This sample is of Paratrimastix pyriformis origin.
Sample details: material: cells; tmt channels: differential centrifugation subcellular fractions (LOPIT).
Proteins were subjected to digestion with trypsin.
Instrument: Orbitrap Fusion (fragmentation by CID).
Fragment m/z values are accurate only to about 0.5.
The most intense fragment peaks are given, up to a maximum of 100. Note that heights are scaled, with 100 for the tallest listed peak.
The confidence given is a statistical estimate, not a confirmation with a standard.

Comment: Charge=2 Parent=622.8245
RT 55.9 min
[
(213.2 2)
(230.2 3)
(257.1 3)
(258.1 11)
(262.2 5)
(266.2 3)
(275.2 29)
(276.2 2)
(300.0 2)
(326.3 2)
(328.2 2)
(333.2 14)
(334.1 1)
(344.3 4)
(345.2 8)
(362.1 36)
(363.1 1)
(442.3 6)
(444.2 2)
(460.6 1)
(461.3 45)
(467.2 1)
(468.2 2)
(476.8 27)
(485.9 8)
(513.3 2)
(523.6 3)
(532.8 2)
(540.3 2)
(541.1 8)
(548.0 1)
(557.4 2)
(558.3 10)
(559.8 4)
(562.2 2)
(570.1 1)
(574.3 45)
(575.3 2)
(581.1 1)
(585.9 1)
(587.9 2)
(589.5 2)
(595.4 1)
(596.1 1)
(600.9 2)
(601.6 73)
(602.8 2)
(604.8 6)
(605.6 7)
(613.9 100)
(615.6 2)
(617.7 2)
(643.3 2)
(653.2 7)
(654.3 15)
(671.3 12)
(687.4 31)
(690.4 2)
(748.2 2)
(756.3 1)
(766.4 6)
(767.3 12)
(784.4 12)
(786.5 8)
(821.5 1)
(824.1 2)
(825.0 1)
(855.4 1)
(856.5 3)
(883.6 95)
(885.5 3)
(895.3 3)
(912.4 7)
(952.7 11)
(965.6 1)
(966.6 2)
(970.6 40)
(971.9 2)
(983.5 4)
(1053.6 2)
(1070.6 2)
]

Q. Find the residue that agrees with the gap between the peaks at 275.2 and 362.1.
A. Here the gap is 86.9, a match for serine (S) with its residue mass of 87.0.

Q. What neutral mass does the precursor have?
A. It is 1243.634 Da, since (m/z − 1.00728) × 2 gives that value.

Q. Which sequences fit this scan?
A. C[Carbamidomethyl]NSPVIIQASR
Assignment confidence: 99%

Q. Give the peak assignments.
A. 613.9 parent-18(2+), 883.6 y8, 461.3 y4, 574.3 y5, 970.6 y9, 362.1 b3, 687.4 y6, 275.2 b2, 476.8 y9-18(2+), 654.3 b6-17, 333.2 y3, 671.3 b6, 784.4 b7, 767.3 b7-17, 258.1 b2-17, 558.3 b5, 485.9 y9(2+), 345.2 b3-17, 786.5 y7, 912.4 b8, 766.4 b7-18, 262.2 y2, 983.5 b9, 257.1 b2-18, 540.3 b5-18, 966.6 b9-17, 575.3 y5 isotope, 1070.6 b10, 363.1 b3 isotope

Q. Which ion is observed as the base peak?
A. m/z 613.9 is identified as parent-18(2+), representing the whole peptide after loss of water.

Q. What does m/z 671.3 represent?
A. m/z 671.3 is labelled b6, which refers to the first 6 residues (CNSPVI), charge 1+.